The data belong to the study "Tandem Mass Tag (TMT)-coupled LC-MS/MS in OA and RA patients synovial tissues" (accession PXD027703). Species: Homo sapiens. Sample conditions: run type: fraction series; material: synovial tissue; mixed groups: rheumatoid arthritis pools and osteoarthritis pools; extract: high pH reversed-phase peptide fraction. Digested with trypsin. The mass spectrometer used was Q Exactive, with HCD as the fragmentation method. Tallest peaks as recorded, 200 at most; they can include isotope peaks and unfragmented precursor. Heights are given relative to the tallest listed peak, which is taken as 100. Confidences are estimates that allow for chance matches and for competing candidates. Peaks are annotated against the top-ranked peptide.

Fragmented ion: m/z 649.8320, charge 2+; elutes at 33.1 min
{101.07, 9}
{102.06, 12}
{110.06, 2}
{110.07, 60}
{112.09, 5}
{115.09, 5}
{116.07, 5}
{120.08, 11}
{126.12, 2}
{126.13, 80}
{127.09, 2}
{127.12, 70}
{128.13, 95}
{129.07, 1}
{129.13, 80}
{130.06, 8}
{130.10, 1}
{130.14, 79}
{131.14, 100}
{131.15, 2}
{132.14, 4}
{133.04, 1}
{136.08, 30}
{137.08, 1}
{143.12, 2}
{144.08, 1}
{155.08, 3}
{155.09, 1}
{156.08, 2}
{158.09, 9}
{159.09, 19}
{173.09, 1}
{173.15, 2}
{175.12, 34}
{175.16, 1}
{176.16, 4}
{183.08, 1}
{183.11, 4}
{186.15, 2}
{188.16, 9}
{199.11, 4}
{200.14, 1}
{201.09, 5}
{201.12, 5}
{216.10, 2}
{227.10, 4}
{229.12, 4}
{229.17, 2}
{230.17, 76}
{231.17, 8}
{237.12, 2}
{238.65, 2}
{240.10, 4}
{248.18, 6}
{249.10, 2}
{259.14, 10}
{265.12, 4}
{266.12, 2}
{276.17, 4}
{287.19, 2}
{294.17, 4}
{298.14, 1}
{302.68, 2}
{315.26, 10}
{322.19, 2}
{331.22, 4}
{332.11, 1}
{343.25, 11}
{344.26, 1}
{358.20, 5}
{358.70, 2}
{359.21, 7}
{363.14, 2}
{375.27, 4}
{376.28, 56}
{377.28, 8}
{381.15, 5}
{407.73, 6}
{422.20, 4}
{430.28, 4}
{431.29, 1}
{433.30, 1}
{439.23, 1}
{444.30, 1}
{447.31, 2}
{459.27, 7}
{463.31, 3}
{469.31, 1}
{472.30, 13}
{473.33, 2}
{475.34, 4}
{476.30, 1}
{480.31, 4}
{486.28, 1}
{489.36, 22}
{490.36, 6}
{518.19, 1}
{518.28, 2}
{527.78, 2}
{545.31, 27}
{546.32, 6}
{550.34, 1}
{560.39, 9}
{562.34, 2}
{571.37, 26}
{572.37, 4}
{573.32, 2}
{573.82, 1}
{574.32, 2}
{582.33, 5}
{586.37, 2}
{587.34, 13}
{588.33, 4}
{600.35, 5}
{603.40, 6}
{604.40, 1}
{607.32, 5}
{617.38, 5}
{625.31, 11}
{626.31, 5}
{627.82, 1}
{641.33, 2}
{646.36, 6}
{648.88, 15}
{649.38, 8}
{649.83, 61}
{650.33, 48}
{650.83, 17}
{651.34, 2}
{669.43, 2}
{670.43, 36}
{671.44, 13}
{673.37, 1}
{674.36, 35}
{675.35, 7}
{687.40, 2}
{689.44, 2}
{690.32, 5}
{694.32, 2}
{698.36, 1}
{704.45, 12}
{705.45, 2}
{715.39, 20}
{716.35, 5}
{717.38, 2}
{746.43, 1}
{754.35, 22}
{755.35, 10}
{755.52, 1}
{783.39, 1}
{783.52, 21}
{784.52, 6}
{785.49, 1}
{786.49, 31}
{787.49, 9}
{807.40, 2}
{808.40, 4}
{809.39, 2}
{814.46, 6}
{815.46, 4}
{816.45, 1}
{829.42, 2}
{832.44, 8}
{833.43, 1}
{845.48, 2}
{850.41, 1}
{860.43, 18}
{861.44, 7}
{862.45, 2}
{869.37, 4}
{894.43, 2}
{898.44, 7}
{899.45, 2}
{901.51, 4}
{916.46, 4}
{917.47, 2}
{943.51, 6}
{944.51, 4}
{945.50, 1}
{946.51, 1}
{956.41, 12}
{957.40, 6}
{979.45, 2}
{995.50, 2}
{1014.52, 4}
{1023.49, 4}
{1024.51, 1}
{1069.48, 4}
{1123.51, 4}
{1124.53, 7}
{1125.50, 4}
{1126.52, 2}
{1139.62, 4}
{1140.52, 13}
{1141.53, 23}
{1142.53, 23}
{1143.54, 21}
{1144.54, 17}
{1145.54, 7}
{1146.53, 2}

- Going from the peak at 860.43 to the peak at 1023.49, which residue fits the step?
  They sit 163.06 apart, and that matches tyrosine (Y) (residue mass 163.06).

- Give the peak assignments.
  y1 +R (175.12), y2 +T (276.17), y3 +Y (439.23), y4 +W (625.31), y5 +E (754.35), y6 +D (869.37), y7 +S (956.41), b1 +(tmt)-I (343.25), b2 +S (430.28), b3 +D (545.31), b4 +E (674.36), b5 +W (860.43), b6 +Y (1023.49), y1-17 (158.09), y2-17 (259.14), y3-17 (422.20), a1 (315.26), a4 (646.36), a5 (832.44), a6 (995.50), precursor-17^2+ (641.33), precursor^2+ (649.83), internal-SDE (332.11), internal-SDEW (518.19), imm(E) (102.06), imm(R-17) (112.09), imm(Y) (136.08), imm(W) (159.09), whole tag (230.17), reporter (126.12), reporter (126.13), reporter (127.12), reporter (128.13), reporter (129.13), reporter (130.14), reporter (131.14), reporter (131.15), reporter iso1 (132.14), imm(Y) iso1 (137.08), whole tag iso1 (231.17), b1 iso1 (344.26), b2 iso1 (431.29), b3 iso1 (546.32), y4 iso1 (626.31), precursor^2+ iso1 (650.33), b4 iso1 (675.35), y5 iso1 (755.35), a5 iso1 (833.43), b5 iso1 (861.44), y7 iso1 (957.40)

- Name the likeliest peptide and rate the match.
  {"(tmt)-ISDEWYTR": "99%"}

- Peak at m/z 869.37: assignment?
  That peak, m/z 869.37, is y6: the last 6 residues (DEWYTR), charge 1+.